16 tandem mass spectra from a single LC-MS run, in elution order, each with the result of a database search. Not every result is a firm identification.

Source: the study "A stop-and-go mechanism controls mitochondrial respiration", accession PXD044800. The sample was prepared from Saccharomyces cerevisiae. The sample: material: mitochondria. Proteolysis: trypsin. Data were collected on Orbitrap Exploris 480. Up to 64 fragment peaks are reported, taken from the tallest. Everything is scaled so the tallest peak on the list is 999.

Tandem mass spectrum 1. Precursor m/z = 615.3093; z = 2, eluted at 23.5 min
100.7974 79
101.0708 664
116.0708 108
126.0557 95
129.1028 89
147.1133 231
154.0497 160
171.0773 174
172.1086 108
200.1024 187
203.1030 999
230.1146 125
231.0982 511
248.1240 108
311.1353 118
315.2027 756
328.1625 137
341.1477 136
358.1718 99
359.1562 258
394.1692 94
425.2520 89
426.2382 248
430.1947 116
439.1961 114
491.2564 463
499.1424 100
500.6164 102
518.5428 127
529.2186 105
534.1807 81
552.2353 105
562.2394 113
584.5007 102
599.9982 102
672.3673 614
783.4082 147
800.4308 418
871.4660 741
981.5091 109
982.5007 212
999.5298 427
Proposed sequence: SE(me)QAQTQQPAK
Chance of being right: 0.90
Chemical formula: C50H84N16O20; Precursor error: -0.6 ppm; Neutral mass: 1228.604 Da; Residues the ladder does not order: S1-E2, T6-Q8, P9-A10
Peaks accounted for: 147.11 (y1+), 315.20 (y3+), 672.37 (y6+), 800.43 (y7+), 871.47 (y8+), 999.53 (y9+), 231.10 (b2+), 359.16 (b3+), 430.19 (b4+), 129.10 (y1-H2O+), 425.25 (y4-H2O+), 426.24 (y4-NH3+), 783.41 (y7-NH3+), 981.51 (y9-H2O+), 982.50 (y9-NH3+), 491.26 (y9-H2O++), 341.15 (b3-H2O+), 203.10 (a2+), 172.11 (int(QA-CO)), 200.10 (int(QA)), 230.11 (int(QT)), 328.16 (int(QAQ)), 358.17 (int(QTQ)), 101.07 (immonium Q)

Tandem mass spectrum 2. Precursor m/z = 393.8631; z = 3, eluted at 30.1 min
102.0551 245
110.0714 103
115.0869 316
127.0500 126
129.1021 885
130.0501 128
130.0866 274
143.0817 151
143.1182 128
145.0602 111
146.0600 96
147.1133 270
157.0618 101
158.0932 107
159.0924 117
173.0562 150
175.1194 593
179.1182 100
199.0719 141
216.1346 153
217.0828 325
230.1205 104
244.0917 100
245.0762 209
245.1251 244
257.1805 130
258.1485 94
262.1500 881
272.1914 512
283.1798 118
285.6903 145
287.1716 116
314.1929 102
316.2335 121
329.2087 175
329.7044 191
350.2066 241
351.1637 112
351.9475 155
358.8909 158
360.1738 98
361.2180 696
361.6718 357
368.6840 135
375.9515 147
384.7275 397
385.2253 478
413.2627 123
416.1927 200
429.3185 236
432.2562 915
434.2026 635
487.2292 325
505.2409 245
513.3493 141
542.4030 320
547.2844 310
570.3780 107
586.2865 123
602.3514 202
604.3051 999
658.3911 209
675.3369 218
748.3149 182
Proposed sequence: KSW(diox)AAGDAVSR
Chance of being right: 0.90
Chemical formula: C49H78N16O18; Precursor error: -0.4 ppm; Neutral mass: 1178.567 Da; Residues the ladder does not order: none
Peaks accounted for: 175.12 (y1+), 262.15 (y2+), 361.22 (y3+), 432.26 (y4+), 547.28 (y5+), 604.31 (y6+), 675.34 (y7+), 351.16 (y10+++), 216.13 (b2+), 434.20 (b3+), 505.24 (b4+), 748.31 (b7+), 158.09 (y1-NH3+), 245.13 (y2-NH3+), 586.29 (y6-H2O+), 416.19 (b3-H2O+), 487.23 (b4-H2O+), 115.09 (int(AA-CO)), 143.08 (int(AA)), 145.06 (int(GD-CO)), 173.06 (int(GD)), 244.09 (int(AGD)), 159.09 (immonium W)

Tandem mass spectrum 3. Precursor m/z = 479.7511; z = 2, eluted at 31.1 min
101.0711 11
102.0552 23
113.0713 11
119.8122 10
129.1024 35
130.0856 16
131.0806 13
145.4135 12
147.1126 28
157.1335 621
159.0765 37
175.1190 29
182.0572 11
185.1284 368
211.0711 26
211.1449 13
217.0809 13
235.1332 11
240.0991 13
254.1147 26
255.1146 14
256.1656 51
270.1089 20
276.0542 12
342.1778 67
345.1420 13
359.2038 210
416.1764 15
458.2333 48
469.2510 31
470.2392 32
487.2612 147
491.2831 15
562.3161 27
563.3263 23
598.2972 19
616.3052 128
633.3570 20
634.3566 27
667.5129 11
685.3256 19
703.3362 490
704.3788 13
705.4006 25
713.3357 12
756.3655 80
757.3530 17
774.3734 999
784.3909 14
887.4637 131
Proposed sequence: ALASEQPSR
Chance of being right: 0.99
Chemical formula: C39H67N13O15; Precursor error: -0.3 ppm; Neutral mass: 957.488 Da; Residues the ladder does not order: P7-S8
Peaks accounted for: 175.12 (y1+), 359.20 (y3+), 487.26 (y4+), 616.31 (y5+), 703.34 (y6+), 774.37 (y7+), 887.46 (y8+), 185.13 (b2+), 256.17 (b3+), 784.39 (b8+), 342.18 (y3-NH3+), 469.25 (y4-H2O+), 470.24 (y4-NH3+), 598.30 (y5-H2O+), 685.33 (y6-H2O+), 756.37 (y7-H2O+), 757.35 (y7-NH3+), 157.13 (a2+), 131.08 (int(AS-CO)), 159.08 (int(AS)), 217.08 (int(SE)), 345.14 (int(SEQ)), 416.18 (int(ASEQ)), 101.07 (immonium Q), 102.06 (immonium E)

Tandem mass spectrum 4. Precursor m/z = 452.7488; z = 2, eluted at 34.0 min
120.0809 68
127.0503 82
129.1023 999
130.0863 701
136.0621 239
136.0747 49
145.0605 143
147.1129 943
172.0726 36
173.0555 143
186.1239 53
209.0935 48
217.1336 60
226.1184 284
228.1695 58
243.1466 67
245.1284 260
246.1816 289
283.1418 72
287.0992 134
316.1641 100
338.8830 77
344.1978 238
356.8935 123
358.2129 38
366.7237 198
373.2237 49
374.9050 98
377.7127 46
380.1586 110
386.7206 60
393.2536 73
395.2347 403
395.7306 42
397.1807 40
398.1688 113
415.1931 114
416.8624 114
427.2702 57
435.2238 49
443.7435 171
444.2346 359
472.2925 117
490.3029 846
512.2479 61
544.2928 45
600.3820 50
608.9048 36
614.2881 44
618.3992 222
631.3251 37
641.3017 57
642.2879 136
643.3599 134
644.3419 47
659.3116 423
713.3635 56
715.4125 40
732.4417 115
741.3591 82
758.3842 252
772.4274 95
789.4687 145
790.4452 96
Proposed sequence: N(deam)GNKPFVK
Chance of being right: 0.99
Chemical formula: C41H65N11O12; Precursor error: +1.8 ppm; Neutral mass: 903.483 Da; Residues the ladder does not order: none
Peaks accounted for: 147.11 (y1+), 246.18 (y2+), 393.25 (y3+), 490.30 (y4+), 618.40 (y5+), 732.44 (y6+), 366.72 (y6++), 789.47 (y7+), 395.23 (y7++), 173.06 (b2+), 287.10 (b3+), 415.19 (b4+), 512.25 (b5+), 659.31 (b6+), 758.38 (b7+), 129.10 (y1-H2O+), 130.09 (y1-NH3+), 228.17 (y2-H2O+), 472.29 (y4-H2O+), 715.41 (y6-NH3+), 358.21 (y6-NH3++), 386.72 (y7-NH3++), 397.18 (b4-H2O+), 398.17 (b4-NH3+), 641.30 (b6-H2O+), 642.29 (b6-NH3+), 741.36 (b7-NH3+), 145.06 (a2+), 631.33 (a6+), 443.74 (p-H2O++), 444.23 (p-NH3++), 172.07 (int(GN)), 217.13 (int(PF-CO)), 243.15 (int(NK)), 245.13 (int(PF)), 344.20 (int(PFV)), 373.22 (int(KPF)), 120.08 (immonium F)

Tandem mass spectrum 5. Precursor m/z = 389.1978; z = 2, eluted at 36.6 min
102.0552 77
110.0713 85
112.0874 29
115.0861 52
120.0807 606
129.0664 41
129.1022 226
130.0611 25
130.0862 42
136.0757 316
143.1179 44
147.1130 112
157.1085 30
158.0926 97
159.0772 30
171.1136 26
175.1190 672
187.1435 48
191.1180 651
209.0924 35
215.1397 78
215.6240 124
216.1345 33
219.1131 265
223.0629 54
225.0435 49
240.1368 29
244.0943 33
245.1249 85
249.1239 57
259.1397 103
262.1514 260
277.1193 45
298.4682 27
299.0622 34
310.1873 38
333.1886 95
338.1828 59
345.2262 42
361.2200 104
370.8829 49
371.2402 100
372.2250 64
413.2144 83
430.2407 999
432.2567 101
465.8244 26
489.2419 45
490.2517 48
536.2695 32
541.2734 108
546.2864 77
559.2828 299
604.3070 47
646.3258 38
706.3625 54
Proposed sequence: AFEPASR
Chance of being right: 0.99
Chemical formula: C34H52N10O11; Precursor error: -0.8 ppm; Neutral mass: 776.381 Da; Residues the ladder does not order: A1-F2
Peaks accounted for: 175.12 (y1+), 262.15 (y2+), 333.19 (y3+), 430.24 (y4+), 215.62 (y4++), 559.28 (y5+), 219.11 (b2+), 157.11 (y1-H2O+), 158.09 (y1-NH3+), 245.12 (y2-NH3+), 413.21 (y4-NH3+), 541.27 (y5-H2O+), 191.12 (a2+), 159.08 (int(AS)), 249.12 (int(FE-CO)), 277.12 (int(FE)), 102.06 (immonium E), 112.09 (immonium R-NH3), 120.08 (immonium F)

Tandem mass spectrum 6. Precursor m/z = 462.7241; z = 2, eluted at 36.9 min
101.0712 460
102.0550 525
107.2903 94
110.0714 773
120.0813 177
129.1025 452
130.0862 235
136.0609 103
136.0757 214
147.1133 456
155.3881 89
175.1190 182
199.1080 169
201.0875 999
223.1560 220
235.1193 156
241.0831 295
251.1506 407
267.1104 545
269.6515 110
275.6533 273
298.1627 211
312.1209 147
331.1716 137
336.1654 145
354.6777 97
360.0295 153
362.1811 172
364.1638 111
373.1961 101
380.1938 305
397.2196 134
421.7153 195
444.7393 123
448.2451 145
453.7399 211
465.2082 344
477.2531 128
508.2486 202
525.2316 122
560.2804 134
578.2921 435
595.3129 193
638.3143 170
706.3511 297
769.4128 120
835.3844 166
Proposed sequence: TPHEIQEA
Chance of being right: 0.98
Chemical formula: C39H61N11O15; Precursor error: -1.3 ppm; Neutral mass: 923.434 Da; Residues the ladder does not order: T1-P2, E7-A8
Peaks accounted for: 199.11 (b2+), 336.17 (b3+), 465.21 (b4+), 578.29 (b5+), 706.35 (b6+), 201.09 (y2-H2O+), 560.28 (b5-H2O+), 362.18 (int(HEI-H2O)), 364.16 (int(PHE)), 380.19 (int(HEI)), 508.25 (int(HEIQ)), 101.07 (immonium Q), 102.06 (immonium E), 110.07 (immonium H)

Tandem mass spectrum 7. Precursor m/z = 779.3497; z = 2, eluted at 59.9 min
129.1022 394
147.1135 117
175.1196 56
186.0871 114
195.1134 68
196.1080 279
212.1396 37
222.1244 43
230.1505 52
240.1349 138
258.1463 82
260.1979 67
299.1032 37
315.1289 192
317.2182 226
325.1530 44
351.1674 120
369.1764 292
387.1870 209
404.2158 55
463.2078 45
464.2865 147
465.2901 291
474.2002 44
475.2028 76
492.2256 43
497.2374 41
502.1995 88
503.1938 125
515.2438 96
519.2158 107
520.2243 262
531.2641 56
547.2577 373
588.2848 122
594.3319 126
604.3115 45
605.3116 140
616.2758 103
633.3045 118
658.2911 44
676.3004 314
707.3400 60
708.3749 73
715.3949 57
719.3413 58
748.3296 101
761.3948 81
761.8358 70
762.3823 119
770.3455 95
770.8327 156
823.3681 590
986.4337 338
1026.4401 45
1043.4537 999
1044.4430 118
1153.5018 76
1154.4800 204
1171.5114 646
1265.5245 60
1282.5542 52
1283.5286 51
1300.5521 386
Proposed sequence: TK(fo)EQGYFEGNNSR
Chance of being right: 0.55
Other contenders: (fo)-TKEQGYFEGNNSR (0.35)
The fragments leave the site open.
Neutral mass: 1556.685 Da
Peaks accounted for under the best match: 175.12 (y1+), 547.26 (y5+), 676.30 (y6+), 823.37 (y7+), 986.43 (y8+), 1043.45 (y9+), 1171.51 (y10+), 1300.55 (y11+), 258.15 (b2+), 387.19 (b3+), 515.24 (b4+), 658.29 (y6-H2O+), 1153.50 (y10-H2O+), 1154.48 (y10-NH3+), 1282.55 (y11-H2O+), 1283.53 (y11-NH3+), 240.13 (b2-H2O+), 369.18 (b3-H2O+), 497.24 (b4-H2O+), 230.15 (a2+), 770.35 (p-H2O++), 770.83 (p-NH3++), 186.09 (int(QG)), 315.13 (int(EQG))

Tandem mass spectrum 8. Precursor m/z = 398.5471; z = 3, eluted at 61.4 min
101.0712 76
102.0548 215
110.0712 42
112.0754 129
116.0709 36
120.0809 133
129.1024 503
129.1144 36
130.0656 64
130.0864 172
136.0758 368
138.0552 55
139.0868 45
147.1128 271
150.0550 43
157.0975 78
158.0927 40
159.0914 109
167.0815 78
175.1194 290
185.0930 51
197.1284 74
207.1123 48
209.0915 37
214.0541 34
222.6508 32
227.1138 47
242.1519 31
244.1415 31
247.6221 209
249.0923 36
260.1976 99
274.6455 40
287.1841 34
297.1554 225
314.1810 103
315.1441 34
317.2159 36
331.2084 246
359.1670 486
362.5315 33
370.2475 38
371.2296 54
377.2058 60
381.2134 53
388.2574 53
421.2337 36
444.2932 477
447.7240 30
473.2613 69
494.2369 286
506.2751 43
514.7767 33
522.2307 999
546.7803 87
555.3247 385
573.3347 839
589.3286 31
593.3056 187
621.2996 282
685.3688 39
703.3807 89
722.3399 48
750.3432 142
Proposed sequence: SRDYVELK(fo)R
Chance of being right: 0.90
Chemical formula: C51H84N16O17; Precursor error: -0.5 ppm; Neutral mass: 1192.619 Da; Residues the ladder does not order: S1-R2
Peaks accounted for: 175.12 (y1+), 331.21 (y2+), 444.29 (y3+), 222.65 (y3++), 573.33 (y4+), 244.14 (b2+), 359.17 (b3+), 522.23 (b4+), 621.30 (b5+), 750.34 (b6+), 158.09 (y1-NH3+), 314.18 (y2-NH3+), 555.32 (y4-H2O+), 227.11 (b2-NH3+), 494.24 (a4+), 593.31 (a5+), 102.05 (immonium E), 129.11 (immonium R), 136.08 (immonium Y)

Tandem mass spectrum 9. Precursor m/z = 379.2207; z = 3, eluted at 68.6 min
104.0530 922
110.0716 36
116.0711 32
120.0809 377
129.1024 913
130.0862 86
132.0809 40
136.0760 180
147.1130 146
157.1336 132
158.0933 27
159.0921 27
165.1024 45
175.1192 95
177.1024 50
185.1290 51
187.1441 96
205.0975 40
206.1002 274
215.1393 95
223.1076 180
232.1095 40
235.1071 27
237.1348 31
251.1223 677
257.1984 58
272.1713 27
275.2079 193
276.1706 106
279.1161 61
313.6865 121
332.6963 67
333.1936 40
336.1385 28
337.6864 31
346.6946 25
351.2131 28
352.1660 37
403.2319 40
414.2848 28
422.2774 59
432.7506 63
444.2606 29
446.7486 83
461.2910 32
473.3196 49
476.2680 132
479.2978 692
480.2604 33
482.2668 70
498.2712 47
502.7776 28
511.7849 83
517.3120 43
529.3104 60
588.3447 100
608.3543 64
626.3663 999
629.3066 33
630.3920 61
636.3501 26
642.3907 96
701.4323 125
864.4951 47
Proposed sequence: LASYLEK(cam)VR
Chance of being right: 0.35
Neutral mass: 1134.640 Da
Peaks accounted for: 175.12 (y1+), 588.34 (y4+), 701.43 (y5+), 864.50 (y6+), 432.75 (y6++), 476.27 (y7++), 511.78 (y8++), 185.13 (b2+), 158.09 (y1-NH3+), 502.78 (y8-H2O++), 157.13 (a2+), 136.08 (immonium Y)

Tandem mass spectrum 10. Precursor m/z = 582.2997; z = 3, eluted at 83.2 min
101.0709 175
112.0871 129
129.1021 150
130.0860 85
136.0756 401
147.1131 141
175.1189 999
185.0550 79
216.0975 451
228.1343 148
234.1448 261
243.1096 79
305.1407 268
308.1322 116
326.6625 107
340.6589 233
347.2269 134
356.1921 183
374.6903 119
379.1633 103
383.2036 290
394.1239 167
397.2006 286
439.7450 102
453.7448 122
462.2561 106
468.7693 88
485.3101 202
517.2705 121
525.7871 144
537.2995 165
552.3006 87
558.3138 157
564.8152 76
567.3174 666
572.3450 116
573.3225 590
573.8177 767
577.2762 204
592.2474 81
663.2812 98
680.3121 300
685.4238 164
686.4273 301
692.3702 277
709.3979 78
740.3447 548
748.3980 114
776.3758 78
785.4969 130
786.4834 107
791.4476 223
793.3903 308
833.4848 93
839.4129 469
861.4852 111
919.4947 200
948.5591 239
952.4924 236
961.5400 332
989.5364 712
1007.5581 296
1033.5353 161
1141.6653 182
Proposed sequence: DNGK(cam)HALIVYDDLSK
Chance of being right: 0.50
Other contenders: DNGKH(cam)ALIVYDDLSK (0.20)
The fragments leave the site open.
Neutral mass: 1743.877 Da
Peaks accounted for under the best match: 147.11 (y1+), 234.14 (y2+), 347.23 (y3+), 462.26 (y4+), 577.28 (y5+), 740.34 (y6+), 839.41 (y7+), 952.49 (y8+), 305.14 (b5++), 680.31 (b6+), 340.66 (b6++), 793.39 (b7+), 397.20 (b7++), 453.74 (b8++), 129.10 (y1-H2O+), 130.09 (y1-NH3+), 592.25 (b5-NH3+), 663.28 (b6-NH3+), 776.38 (b7-NH3+), 394.12 (int(YDD)), 136.08 (immonium Y)

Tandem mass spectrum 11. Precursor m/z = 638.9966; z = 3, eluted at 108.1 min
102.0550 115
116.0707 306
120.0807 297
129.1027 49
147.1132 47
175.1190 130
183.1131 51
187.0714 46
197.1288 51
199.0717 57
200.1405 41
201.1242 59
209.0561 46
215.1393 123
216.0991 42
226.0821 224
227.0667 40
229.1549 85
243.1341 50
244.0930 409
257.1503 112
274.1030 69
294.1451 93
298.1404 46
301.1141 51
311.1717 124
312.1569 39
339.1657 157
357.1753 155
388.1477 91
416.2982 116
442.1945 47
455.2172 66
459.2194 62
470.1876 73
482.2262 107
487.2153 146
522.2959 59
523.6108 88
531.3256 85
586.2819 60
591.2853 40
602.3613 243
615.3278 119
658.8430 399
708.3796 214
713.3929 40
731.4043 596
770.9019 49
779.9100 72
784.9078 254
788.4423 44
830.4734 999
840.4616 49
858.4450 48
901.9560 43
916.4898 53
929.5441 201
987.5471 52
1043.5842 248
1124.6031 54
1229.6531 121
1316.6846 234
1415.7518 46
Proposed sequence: ENLE(me)VSGENVVEADLKR
Chance of being right: 0.90
Chemical formula: C80H135N23O31; Precursor error: -0.8 ppm; Neutral mass: 1913.968 Da; Residues the ladder does not order: E1-N2, G7-E8, L15-K16
Peaks accounted for: 175.12 (y1+), 416.30 (y3+), 531.33 (y4+), 602.36 (y5+), 731.40 (y6+), 830.47 (y7+), 929.54 (y8+), 1043.58 (y9+), 522.30 (y9++), 1229.65 (y11+), 615.33 (y11++), 1316.68 (y12+), 658.84 (y12++), 1415.75 (y13+), 708.38 (y13++), 779.91 (y14++), 244.09 (b2+), 357.18 (b3+), 200.14 (y3-NH3++), 713.39 (y6-H2O+), 770.90 (y14-H2O++), 226.08 (b2-H2O+), 227.07 (b2-NH3+), 339.17 (b3-H2O+), 482.23 (b4-H2O+), 102.06 (a1+), 216.10 (a2+), 187.07 (int(GE)), 215.14 (int(E(me)V-CO)), 229.15 (int(LE(me)-CO)), 243.13 (int(E(me)V)), 257.15 (int(LE(me))), 274.10 (int(SGE)), 301.11 (int(GEN)), 388.15 (int(SGEN))

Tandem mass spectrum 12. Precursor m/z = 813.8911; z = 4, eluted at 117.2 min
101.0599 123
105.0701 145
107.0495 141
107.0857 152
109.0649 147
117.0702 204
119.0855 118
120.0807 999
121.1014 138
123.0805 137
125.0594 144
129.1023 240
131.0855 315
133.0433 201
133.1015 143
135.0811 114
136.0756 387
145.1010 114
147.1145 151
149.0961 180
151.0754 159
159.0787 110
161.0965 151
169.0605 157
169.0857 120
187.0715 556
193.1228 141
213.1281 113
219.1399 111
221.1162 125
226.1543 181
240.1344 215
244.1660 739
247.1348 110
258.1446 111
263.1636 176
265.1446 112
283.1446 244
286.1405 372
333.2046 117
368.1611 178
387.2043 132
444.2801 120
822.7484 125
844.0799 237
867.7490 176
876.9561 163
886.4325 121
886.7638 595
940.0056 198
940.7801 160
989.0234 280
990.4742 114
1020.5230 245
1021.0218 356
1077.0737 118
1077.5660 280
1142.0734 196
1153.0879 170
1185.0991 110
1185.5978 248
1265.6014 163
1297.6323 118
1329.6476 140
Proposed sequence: EGVFYGAC(cam)SELC(cam)GTGHAN(deam)M(ox)PIKIEAVSLPK
Chance of being right: 0.70
Neutral mass: 3251.535 Da
Peaks accounted for: 147.11 (y1+), 244.17 (y2+), 444.28 (y4+), 1020.52 (y19++), 1077.07 (y20++), 1185.10 (y22++), 886.43 (y25+++), 940.78 (y26+++), 187.07 (b2+), 286.14 (b3+), 129.10 (y1-H2O+), 226.15 (y2-H2O+), 169.06 (b2-H2O+), 159.08 (a2+), 258.14 (a3+), 368.16 (int(FYG)), 120.08 (immonium F), 133.04 (immonium C(cam)), 136.08 (immonium Y), 1021.02 (y19++ 13C), 1077.57 (y20++ 13C), 1185.60 (y22++ 13C)

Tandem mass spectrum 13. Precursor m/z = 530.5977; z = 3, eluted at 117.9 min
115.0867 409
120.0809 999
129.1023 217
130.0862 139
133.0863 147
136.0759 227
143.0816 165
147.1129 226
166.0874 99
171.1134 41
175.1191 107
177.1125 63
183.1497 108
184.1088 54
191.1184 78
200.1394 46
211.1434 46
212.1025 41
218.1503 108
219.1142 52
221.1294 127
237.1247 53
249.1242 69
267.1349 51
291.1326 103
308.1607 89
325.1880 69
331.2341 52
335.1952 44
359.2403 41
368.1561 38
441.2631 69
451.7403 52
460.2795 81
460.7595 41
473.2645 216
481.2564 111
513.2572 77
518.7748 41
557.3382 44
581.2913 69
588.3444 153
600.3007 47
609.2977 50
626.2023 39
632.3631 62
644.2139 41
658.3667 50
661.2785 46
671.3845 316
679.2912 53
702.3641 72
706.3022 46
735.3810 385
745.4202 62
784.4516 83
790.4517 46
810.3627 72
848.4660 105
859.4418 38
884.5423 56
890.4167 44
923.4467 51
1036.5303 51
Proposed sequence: AAFTYLINDPELAK + an aluminium ion in place of three protons (+23.958 Da) (site open)
Chance of being right: 0.90
Neutral mass: 1588.771 Da
Peaks accounted for: 147.11 (y1+), 218.15 (y2+), 331.23 (y3+), 460.28 (y4+), 557.34 (y5+), 810.36 (y7+), 923.45 (y8+), 1036.53 (y9+), 518.77 (y9++), 600.30 (y10++), 143.08 (b2+), 129.10 (y1-H2O+), 130.09 (y1-NH3+), 200.14 (y2-H2O+), 679.29 (y6-NH3+), 115.09 (a2+), 191.12 (int(AF-CO)), 219.11 (int(AF)), 221.13 (int(FT-CO)), 249.12 (int(FT)), 120.08 (immonium F), 136.08 (immonium Y)

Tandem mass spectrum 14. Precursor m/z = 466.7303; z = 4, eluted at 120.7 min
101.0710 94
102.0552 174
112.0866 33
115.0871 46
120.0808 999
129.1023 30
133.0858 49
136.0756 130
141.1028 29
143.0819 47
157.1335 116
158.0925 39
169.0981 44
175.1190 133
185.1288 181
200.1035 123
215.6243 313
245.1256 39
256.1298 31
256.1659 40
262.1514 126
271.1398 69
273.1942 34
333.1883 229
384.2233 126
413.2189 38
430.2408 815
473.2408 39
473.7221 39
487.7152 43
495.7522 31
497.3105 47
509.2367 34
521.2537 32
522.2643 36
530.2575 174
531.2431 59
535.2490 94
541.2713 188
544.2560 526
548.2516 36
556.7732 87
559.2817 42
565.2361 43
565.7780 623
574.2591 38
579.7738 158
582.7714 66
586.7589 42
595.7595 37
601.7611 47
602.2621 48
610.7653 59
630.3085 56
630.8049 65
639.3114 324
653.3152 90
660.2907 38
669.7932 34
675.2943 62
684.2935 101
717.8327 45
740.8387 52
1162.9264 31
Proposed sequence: LAAQIFGSYNAFEPASR with a sodium ion in place of a proton (+21.982 Da) (unlocalised)
Chance of being right: 0.90
Neutral mass: 1862.892 Da
Peaks accounted for: 175.12 (y1+), 262.15 (y2+), 333.19 (y3+), 430.24 (y4+), 215.62 (y4++), 610.77 (y11++), 740.84 (y13++), 185.13 (b2+), 256.17 (b3+), 384.22 (b4+), 497.31 (b5+), 158.09 (y1-NH3+), 245.13 (y2-NH3+), 413.22 (y4-NH3+), 601.76 (y11-H2O++), 602.26 (y11-NH3++), 675.29 (y12-H2O++), 157.13 (a2+), 115.09 (int(AA-CO)), 141.10 (int(PA-CO)), 143.08 (int(AA)), 169.10 (int(PA)), 200.10 (int(AQ)), 256.13 (int(PAS)), 271.14 (int(AAQ)), 101.07 (immonium Q), 112.09 (immonium R-NH3), 120.08 (immonium F), 136.08 (immonium Y)

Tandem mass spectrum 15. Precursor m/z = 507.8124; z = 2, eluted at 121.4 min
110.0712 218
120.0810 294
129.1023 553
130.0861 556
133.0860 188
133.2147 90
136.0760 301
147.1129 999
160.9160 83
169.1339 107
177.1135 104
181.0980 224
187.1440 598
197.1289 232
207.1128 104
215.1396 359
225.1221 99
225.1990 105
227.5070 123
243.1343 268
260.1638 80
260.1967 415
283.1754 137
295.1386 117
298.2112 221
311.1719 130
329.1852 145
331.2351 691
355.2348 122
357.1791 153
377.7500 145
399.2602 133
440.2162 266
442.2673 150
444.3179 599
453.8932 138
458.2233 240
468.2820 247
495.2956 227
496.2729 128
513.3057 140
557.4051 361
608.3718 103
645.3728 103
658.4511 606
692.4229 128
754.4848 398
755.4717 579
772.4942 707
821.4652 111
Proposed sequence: (fo)-TLNTIIAIK
Chance of being right: 0.90
Chemical formula: C46H83N11O14; Precursor error: -1.8 ppm; Neutral mass: 1013.610 Da; Residues the ladder does not order: T1-L2
Peaks accounted for: 147.11 (y1+), 260.20 (y2+), 331.24 (y3+), 444.32 (y4+), 557.41 (y5+), 658.45 (y6+), 772.49 (y7+), 243.13 (b2+), 357.18 (b3+), 458.22 (b4+), 129.10 (y1-H2O+), 130.09 (y1-NH3+), 754.48 (y7-H2O+), 755.47 (y7-NH3+), 377.75 (y7-H2O++), 225.12 (b2-H2O+), 440.22 (b4-H2O+), 215.14 (a2+), 329.19 (a3+), 298.21 (int(IIA)), 399.26 (int(TIIA)), 442.27 (int(LNTI))

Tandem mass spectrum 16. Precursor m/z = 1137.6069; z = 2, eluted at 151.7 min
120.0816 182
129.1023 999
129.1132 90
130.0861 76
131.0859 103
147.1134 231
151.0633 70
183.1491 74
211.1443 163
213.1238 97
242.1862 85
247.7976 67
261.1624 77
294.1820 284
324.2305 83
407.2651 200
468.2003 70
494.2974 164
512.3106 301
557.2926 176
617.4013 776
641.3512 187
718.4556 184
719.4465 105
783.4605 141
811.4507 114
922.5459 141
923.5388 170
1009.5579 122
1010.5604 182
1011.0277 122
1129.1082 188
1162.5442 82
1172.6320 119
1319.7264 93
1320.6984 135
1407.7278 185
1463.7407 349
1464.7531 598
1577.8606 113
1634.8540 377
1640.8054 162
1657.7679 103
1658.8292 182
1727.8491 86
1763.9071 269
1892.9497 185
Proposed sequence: (fo)-ILKEEGIGSFYSGFTPILFK
Chance of being right: 0.75
Neutral mass: 2273.199 Da
Peaks accounted for: 147.11 (y1+), 294.18 (y2+), 407.27 (y3+), 617.40 (y5+), 718.46 (y6+), 922.55 (y8+), 1009.56 (y9+), 1172.63 (y10+), 1319.73 (y11+), 1463.74 (y13+), 512.31 (b4+), 641.35 (b5+), 811.45 (b7+), 129.10 (y1-H2O+), 130.09 (y1-NH3+), 494.30 (b4-H2O+), 1640.81 (b15-NH3+), 783.46 (a7+), 1129.11 (p-NH3++), 183.15 (int(PI-CO)), 211.14 (int(PI)), 242.19 (int(LK)), 261.16 (int(LF)), 324.23 (int(PIL)), 120.08 (immonium F), 1464.75 (y13+ 13C)